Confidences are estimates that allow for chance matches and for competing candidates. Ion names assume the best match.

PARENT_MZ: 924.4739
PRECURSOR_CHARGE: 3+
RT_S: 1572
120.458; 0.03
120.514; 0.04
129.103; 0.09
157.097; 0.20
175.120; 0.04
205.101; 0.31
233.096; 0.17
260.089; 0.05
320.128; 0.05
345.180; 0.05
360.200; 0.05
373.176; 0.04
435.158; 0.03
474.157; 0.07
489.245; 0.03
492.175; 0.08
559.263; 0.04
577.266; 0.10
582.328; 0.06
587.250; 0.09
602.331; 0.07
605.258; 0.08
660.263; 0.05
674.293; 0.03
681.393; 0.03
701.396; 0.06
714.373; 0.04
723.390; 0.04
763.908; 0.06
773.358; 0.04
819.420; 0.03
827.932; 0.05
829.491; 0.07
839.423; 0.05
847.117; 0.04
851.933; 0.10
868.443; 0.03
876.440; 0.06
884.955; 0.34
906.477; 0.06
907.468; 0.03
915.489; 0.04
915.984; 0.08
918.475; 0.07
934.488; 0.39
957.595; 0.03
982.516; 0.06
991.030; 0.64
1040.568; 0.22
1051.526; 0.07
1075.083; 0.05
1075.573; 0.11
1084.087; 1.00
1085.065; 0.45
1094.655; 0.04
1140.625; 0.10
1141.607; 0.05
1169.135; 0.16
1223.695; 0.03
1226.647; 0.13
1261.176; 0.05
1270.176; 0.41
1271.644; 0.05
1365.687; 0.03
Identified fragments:
175.120 y1 +R
360.200 y3 +NA
489.245 y4 +E
602.331 y5 +L
701.396 y6 +V
829.491 y7 +K
957.595 y8 +K
1094.655 y9 +H
1223.695 y10 +E
763.908 y13^2 +SSE
827.932 y14^2 +Q
884.955 y15^2 +N
934.488 y16^2 +V
991.030 y17^2 +L
1040.568 y18^2 +V
1084.087 y19^2 +S
1140.625 y20^2 +I
1169.135 y21^2 +G
1226.647 y22^2 +D
1270.176 y23^2 +S
847.117 y23^3
233.096 b2 +TM
320.128 b3 +S
435.158 b4 +D
492.175 b5 +G
605.258 b6 +I
819.420 y14-NH3^2
876.440 y15-NH3^2
982.516 y17-NH3^2
1075.083 y19-H2O^2
1075.573 y19-NH3^2
1261.176 y23-H2O^2
587.250 b6-H2O
674.293 b7-H2O
773.358 b8-H2O
205.101 a2
577.266 a6
918.475 precursor-H2O^3
260.089 internal SDG
373.176 internal SDGI
Top candidate: TMSDGISVLVNQSSEEHKKVLENAR, probability 99%
Mods: none; Calculated mass: 2770.3920 Da; Precursor mass error: +2.9 ppm; Intensity explained: 76%; From protein: Phosphoserine phosphatase (MMP0542, Q6LZT1); Residues: 142-166; Taxon: Methanococcus maripaludis; Order taken from the database: T1-M2, S13-E15, N23-A24

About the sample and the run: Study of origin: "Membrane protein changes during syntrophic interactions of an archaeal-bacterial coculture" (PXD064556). Species listed for the study: Nitratidesulfovibrio vulgaris str. Hildenborough and Methanococcus maripaludis S2. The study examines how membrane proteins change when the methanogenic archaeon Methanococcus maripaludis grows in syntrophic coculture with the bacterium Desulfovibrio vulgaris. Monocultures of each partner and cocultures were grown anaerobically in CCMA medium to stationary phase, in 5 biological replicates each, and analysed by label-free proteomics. The sample: treatment: monoculture; material: whole cells; medium: CCMA medium, anaerobic, 37 °C; time: stationary phase. The digestion used trypsin. MS/MS on Orbitrap Exploris 480, fragmentation by HCD.